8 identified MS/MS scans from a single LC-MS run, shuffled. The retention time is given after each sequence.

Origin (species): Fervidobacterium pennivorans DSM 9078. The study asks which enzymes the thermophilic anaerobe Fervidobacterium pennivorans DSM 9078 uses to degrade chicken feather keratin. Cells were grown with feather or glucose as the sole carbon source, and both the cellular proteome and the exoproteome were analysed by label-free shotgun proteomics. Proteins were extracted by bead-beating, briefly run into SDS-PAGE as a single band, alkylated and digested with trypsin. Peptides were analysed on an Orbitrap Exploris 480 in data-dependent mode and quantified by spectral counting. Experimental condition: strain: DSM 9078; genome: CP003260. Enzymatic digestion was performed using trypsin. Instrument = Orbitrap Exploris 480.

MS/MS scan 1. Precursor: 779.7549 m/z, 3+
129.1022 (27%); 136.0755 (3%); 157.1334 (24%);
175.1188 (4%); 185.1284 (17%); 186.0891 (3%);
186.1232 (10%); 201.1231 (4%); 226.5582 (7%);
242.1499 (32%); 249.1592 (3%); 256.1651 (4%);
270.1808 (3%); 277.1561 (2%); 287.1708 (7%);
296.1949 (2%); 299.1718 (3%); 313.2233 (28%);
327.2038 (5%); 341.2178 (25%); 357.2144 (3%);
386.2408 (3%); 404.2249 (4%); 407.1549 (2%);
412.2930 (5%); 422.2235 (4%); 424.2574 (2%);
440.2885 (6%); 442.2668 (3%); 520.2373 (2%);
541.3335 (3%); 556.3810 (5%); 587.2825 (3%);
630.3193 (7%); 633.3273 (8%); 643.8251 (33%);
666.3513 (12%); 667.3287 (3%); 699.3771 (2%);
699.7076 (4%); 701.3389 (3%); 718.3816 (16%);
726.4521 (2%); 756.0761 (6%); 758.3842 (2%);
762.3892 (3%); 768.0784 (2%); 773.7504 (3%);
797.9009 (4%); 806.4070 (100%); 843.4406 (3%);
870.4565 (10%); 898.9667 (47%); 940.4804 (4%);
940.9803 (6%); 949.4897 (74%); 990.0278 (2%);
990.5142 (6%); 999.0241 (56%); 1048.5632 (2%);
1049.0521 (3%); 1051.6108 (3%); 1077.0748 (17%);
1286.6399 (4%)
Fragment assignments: y1+ +R 175.12, y4+ +ATG 404.22, y6+ +PE 630.32, y8+ +GR 843.44, y8++ 422.22, y12++ 587.28, y13+ +L 1286.64, y13++ 643.83, y14++ +D 701.34, y16++ +PL 806.41, y17++ +K 870.46, y18++ +G 898.97, y19++ +T 949.49, y20++ +V 999.02, y21++ +V 1048.56, y21+++ 699.38, y22++ +G 1077.07, y22+++ 718.38, y23+++ +L 756.08, b2+ +AL 185.13, b3+ +G 242.15, b4+ +V 341.22, b5+ +V 440.29, b6+ +T 541.33, b8+ +GK 726.45, b11+ +PLD 1051.61, y16-NH3++ 797.90, y19-H2O++ 940.48, y19-NH3++ 940.98, y20-NH3++ 990.51, a2+ 157.13, a4+ 313.22, a5+ 412.29, p-H2O+++ 773.75, int. GK 186.12, int. VT 201.12, int. GVV 256.17, int. LGV 270.18, int. TGK 287.17, int. GVVT 357.21, int. VTGK 386.24, y21+++ 13C 699.71
Proposed sequence: ALGVVTGKPLDLGGSEGRPEATGR
Assignment confidence: very high
Retention time: 48.9 min

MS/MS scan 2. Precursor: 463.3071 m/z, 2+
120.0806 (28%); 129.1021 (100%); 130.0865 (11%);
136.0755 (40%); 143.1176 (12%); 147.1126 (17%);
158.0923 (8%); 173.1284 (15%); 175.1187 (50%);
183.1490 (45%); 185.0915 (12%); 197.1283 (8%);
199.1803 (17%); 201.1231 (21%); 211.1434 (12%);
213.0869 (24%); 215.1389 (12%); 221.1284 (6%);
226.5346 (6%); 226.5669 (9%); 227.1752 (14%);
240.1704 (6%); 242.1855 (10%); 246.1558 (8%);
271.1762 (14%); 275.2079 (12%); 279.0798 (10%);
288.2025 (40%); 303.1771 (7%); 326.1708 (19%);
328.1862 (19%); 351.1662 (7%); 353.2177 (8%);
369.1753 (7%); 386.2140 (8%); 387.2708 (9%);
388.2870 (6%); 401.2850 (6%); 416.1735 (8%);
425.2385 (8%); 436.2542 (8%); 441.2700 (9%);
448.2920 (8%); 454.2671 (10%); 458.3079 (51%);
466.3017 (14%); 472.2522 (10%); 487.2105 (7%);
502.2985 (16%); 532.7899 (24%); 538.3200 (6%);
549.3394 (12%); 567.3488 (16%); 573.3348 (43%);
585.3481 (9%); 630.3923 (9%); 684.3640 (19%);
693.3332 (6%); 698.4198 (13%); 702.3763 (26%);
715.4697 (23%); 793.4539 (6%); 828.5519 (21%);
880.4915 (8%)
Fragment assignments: y1+ +K 147.11, y2+ +K 275.21, y3+ +I 388.29, y6+ +DVL 715.47, y7+ +L 828.55, b2+ +PL 211.14, b3+ +D 326.17, b4+ +V 425.24, b5+ +L 538.32, y1-H2O+ 129.10, y1-NH3+ 130.09, a2+ 183.15
Proposed sequence: PLDVLIKK
Assignment confidence: very high
Retention time: 63.9 min

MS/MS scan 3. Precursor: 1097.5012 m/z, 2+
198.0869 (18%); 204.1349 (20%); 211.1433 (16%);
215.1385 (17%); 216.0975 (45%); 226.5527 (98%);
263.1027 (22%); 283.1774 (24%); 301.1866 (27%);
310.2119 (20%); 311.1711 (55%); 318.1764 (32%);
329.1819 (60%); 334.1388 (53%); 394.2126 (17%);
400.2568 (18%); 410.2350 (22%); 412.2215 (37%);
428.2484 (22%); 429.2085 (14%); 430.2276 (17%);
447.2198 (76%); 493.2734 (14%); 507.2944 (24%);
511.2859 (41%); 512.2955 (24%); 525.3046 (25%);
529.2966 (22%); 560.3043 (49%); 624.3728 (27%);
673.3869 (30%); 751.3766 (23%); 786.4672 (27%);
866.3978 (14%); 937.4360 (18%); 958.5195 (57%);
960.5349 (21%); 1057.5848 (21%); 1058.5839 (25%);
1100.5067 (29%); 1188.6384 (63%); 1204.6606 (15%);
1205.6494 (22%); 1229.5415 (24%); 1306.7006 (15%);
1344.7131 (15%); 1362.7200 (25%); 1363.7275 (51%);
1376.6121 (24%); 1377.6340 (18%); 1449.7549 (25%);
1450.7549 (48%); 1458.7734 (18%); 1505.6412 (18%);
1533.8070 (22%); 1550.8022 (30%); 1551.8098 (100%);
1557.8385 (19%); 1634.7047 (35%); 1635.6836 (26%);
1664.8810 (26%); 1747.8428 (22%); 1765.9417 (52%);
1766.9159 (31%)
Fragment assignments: y6+ 751.38, y7+ +D 866.40, y8+ +A 937.44, y9+ +Y 1100.51, y10+ +E 1229.54, y11+ +F 1376.61, y12+ +E 1505.64, y13+ +E 1634.70, b2+ +FD 263.10, b3+ +A 334.14, b4+ +L 447.22, b5+ +I 560.30, b4-H2O+ 429.21
Proposed sequence: FDALIEEFEYADTFEQAR
Assignment confidence: very high
Retention time: 98.9 min

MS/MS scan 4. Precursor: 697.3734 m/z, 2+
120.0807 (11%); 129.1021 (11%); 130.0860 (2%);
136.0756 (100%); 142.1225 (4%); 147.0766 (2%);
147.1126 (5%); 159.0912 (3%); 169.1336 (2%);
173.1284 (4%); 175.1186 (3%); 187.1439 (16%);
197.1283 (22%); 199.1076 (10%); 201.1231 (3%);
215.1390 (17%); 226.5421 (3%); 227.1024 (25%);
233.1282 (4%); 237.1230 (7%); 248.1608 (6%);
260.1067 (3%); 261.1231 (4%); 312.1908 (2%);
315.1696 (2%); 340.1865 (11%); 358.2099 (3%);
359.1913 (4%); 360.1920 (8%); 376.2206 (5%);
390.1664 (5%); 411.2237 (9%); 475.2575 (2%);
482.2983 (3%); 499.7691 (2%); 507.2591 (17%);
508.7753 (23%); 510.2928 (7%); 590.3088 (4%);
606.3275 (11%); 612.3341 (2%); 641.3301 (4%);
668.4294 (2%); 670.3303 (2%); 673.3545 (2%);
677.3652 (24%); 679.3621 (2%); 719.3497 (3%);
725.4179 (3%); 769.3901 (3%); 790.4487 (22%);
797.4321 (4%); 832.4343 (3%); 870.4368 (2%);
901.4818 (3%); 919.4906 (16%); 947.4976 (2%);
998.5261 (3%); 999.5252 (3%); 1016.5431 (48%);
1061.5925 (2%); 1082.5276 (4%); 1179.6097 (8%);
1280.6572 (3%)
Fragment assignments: y1+ +K 147.11, y2+ +T 248.16, y3+ +Q 376.22, y4+ +M 507.26, y5+ +V 606.33, y6+ +A 677.37, y7+ +I 790.45, y8+ +E 919.49, y9+ +P 1016.54, y9++ 508.78, y10+ +Y 1179.61, y10++ 590.31, y11+ +T 1280.66, b2+ +IT 215.14, b4+ +YP 475.26, y1-H2O+ 129.10, y1-NH3+ 130.09, y3-H2O+ 358.21, y3-NH3+ 359.19, y8-H2O+ 901.48, y9-H2O+ 998.53, y9-NH3+ 999.53, y9-H2O++ 499.77, b2-H2O+ 197.13, b3-H2O+ 360.19, a2+ 187.14, int. PE-CO 199.11, int. PE 227.10, int. YP-CO 233.13, int. MQ 260.11, int. YP 261.12, int. PEI 340.19, int. YPE 390.17, int. PEIA 411.22, int. PEIAV 510.29, int. PEIAVM 641.33, imm(Y) 136.08
Proposed sequence: ITYPEIAVMQTK
Assignment confidence: very high
Retention time: 83.8 min

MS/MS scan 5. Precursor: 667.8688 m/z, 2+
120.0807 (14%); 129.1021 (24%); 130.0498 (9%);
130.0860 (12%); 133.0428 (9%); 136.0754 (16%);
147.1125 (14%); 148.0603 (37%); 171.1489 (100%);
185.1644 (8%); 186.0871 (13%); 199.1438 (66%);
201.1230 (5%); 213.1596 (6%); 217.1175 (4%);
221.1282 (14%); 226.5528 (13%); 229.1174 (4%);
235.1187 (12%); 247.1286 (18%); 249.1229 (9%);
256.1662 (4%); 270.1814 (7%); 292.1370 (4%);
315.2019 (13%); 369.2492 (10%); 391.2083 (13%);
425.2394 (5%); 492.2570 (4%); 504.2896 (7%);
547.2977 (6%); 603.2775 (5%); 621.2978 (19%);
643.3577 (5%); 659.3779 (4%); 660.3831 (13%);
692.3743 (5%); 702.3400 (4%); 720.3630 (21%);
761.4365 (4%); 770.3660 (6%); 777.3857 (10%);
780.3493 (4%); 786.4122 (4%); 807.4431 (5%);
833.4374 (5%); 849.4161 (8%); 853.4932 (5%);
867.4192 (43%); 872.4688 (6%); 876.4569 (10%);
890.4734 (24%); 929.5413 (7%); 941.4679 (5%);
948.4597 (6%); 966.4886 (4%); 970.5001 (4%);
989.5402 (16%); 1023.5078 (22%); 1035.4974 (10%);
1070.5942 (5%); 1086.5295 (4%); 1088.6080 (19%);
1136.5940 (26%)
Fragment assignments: y1+ +E 148.06, y2+ +V 247.13, y7+ 770.37, y8+ +P 867.42, y9+ +V 966.49, y10+ +G 1023.51, y11+ +I 1136.59, b2+ +VV 199.14, b4+ +IG 369.25, b11+ 1088.61, y1-H2O+ 130.05, y2-H2O+ 229.12, y8-H2O+ 849.42, b11-H2O+ 1070.59, a2+ 171.15, int. VI-CO 185.16, int. VT 201.12, int. VI 213.16, int. PH 235.12, int. VIG 270.18, int. GVPH 391.21, int. PHGVT 492.26, int. PHGVTE 621.30
Proposed sequence: VVIGVPHGVTEVE
Assignment confidence: very high
Retention time: 61.1 min

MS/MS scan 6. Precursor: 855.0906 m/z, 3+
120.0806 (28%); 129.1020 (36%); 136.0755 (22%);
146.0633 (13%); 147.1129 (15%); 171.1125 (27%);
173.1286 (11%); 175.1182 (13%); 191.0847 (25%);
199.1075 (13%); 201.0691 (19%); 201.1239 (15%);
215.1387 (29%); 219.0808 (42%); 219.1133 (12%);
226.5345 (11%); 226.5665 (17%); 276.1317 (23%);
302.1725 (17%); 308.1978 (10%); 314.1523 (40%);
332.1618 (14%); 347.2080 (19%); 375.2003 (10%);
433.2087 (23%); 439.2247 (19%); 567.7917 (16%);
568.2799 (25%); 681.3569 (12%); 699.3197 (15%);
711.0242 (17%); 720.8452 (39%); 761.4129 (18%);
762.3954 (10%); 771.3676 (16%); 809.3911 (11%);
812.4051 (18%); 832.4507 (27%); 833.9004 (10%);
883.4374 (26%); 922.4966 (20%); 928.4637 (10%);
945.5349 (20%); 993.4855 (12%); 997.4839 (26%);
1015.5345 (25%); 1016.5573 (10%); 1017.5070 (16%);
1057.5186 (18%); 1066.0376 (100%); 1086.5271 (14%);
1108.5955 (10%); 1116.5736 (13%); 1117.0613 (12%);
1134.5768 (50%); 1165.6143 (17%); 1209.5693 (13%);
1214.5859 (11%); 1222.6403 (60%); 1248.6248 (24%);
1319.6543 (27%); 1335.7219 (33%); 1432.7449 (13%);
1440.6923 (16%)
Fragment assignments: y1+ +K 147.11, y3+ +YE 439.22, y5+ +NK 681.36, y7+ +LQ 922.50, y9+ +PD 1134.58, y9++ 567.79, y10+ +N 1248.62, y11+ +A 1319.65, y12+ +L 1432.74, y17++ 1017.51, y18++ +P 1066.04, y19++ +T 1116.57, b2+ +MS 219.08, b3+ +I 332.16, b4+ +T 433.21, y1-H2O+ 129.10, y18-NH3++ 1057.52, b2-H2O+ 201.07, b3-H2O+ 314.15, a2+ 191.08, int. SIT 302.17, int. PPL 308.20, int. PPLME 568.28, int. PPLMEM 699.32, imm(Y) 136.08
Proposed sequence: MSITPPLMEMLANPDLQNKYEK
Assignment confidence: very high
Retention time: 93.5 min

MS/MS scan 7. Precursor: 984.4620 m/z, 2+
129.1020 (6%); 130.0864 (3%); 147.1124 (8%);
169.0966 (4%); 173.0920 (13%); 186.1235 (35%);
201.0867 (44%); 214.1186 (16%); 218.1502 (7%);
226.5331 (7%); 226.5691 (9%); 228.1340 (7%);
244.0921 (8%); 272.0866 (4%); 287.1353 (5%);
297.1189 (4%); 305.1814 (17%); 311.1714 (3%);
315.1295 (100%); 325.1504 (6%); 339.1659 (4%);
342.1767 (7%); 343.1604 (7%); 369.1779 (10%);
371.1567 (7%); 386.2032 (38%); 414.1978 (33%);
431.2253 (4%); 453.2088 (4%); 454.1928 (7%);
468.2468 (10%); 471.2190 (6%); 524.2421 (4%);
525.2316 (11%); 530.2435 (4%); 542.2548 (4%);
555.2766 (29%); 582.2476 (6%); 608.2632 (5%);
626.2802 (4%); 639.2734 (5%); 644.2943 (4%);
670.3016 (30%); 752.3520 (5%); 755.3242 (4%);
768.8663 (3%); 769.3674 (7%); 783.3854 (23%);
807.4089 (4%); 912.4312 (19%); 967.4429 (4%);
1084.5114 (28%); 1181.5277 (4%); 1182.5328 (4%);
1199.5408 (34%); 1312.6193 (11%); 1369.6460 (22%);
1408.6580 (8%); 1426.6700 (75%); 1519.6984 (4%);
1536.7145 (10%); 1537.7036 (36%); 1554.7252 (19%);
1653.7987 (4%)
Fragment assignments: y1+ +K 147.11, y2+ +A 218.15, y3+ +S 305.18, y4+ +Y 468.25, y5+ +S 555.28, y6+ +D 670.30, y7+ +I 783.39, y8+ +E 912.43, y10+ +TA 1084.51, y11+ +D 1199.54, y12+ +L 1312.62, y13+ +G 1369.65, y14+ +G 1426.67, y15+ +Q 1554.73, y16+ +V 1653.80, b2+ +AE 201.09, b3+ +N 315.13, b4+ +V 414.20, b5+ +Q 542.25, y1-H2O+ 129.10, y1-NH3+ 130.09, y11-H2O+ 1181.53, y14-H2O+ 1408.66, y15-H2O+ 1536.71, y15-NH3+ 1537.70, y15-H2O++ 768.87, b3-H2O+ 297.12, b5-H2O+ 524.24, b5-NH3+ 525.23, b6-NH3+ 582.25, b7-NH3+ 639.27, b8-NH3+ 752.35, b10-H2O+ 967.44, a2+ 173.09, a3+ 287.14, a4+ 386.20, int. NV-CO 186.12, int. NV 214.12, int. VQ 228.13, int. EN 244.09, int. ENV-H2O 325.15, int. NVQ 342.18, int. ENV 343.16, int. ENVQ 471.22, y11-H2O+ 13C 1182.53
Proposed sequence: AENVQGGLDTAEIDSYSAK
Assignment confidence: very high
Retention time: 56.0 min

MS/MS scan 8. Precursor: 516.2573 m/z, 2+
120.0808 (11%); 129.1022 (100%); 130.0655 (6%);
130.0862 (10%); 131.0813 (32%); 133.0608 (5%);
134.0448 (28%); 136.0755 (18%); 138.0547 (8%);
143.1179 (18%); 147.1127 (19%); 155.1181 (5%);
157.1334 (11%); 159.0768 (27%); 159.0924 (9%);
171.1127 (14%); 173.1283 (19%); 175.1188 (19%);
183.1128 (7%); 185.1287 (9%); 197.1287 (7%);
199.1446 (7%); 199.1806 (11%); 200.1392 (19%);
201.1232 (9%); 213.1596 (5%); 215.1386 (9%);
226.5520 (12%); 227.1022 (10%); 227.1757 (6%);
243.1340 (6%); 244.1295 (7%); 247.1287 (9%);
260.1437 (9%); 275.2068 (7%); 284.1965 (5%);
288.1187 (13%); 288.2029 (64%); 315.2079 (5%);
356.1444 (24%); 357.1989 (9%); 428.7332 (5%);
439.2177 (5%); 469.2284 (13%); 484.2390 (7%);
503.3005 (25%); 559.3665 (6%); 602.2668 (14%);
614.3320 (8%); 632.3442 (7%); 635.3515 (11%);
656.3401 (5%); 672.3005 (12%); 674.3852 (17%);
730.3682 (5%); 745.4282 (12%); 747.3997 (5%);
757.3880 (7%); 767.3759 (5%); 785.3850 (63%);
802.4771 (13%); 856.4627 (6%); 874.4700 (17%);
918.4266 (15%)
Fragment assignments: y1+ +D 134.04, y2+ +I 247.13, y5+ +PEE 602.27, y6+ +K 730.37, y8+ +GM 918.43, b2+ +IG 171.11, b6+ 656.34, b7+ +E 785.39, b7-H2O+ 767.38, a2+ 143.12, a7+ 757.39
Proposed sequence: IGMKPEEID
Assignment confidence: very high
Retention time: 39.5 min